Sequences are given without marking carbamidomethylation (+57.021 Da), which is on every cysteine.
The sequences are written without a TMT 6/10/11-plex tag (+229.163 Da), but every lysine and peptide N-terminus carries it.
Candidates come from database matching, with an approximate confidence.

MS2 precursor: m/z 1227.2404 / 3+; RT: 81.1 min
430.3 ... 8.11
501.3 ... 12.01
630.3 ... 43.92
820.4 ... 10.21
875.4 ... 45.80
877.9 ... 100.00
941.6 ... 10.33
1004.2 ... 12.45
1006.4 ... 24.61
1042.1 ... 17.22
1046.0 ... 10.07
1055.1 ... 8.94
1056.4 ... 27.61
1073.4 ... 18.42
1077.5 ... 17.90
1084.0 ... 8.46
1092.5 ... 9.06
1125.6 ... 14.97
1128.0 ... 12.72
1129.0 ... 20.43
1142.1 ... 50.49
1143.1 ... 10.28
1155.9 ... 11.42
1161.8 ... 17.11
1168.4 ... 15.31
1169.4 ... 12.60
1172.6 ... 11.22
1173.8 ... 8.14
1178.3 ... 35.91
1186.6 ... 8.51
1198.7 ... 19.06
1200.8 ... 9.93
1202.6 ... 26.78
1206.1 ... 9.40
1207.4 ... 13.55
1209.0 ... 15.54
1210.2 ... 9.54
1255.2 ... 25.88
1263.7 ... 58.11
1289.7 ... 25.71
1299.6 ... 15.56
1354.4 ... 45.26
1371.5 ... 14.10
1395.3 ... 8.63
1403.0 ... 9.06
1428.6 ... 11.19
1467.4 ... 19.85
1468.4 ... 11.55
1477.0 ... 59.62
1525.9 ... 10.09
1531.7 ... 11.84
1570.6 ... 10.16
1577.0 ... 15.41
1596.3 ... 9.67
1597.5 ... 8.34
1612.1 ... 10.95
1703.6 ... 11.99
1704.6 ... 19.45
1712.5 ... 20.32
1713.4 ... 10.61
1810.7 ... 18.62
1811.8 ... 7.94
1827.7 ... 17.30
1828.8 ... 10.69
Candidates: {"EAAEPLSEPKEDQEAAELLS(ph)EPEEESER": "almost certain"}
Modified residues: phosphorylation on S20
Precursor mass error: -2.3 ppm
Explained intensity: 63%
Cleavages seen: 14 of 27
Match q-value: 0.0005
Protein: E3 ubiquitin-protein ligase RNF213 (RNF213, Q63HN8)
Position in protein: 1239-1266
Organism: Homo sapiens
Neutral mass: 3678.699 Da
Ion assignments: b12(2+) = 877.9 | y23(2+) = 1477.0 | y20-H3PO4(2+) or y19(2+) = 1263.7 | b17(2+) = 1142.1 | y7 = 875.4 | b21-H3PO4(2+) = 1354.4 | b4 = 630.3 | b8 = 1056.4 | b19(2+) or y19-H2O(2+) = 1255.2 | b20-H3PO4(2+) = 1289.7 | b14(2+) = 1006.4 | b23-H3PO4(2+) = 1467.4 | b27-H3PO4(2+) = 1704.6 | b18(2+) = 1198.7 | y9-H3PO4 = 1073.4 | b16(2+) = 1077.5 | b15(2+) = 1042.1 | y11-H3PO4 = 1299.6 | y26-H3PO4(2+) = 1577.0 | y8 = 1004.2 | b3 = 501.3 | b24-H3PO4(2+) = 1531.7 | y12-H3PO4 = 1428.6 | b11(2+) = 820.4 | y14-H3PO4 = 1570.6 | y24(2+) = 1525.9 | b25-H3PO4(2+) = 1596.3 | b21(2+) or b22-H3PO4(2+) = 1403.0 | y10-H3PO4 = 1186.6 | b2 = 430.3

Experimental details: Taxonomy: Homo sapiens. Experimental condition: strain: HEK293T; material: cells; extract: phosphopeptide enrichment (Fe-NTA); fraction: 2. The digesting enzyme was trypsin. The mass spectrometer used was Orbitrap Fusion Lumos, with CID as the fragmentation method. Fragment m/z values are accurate only to about 0.5.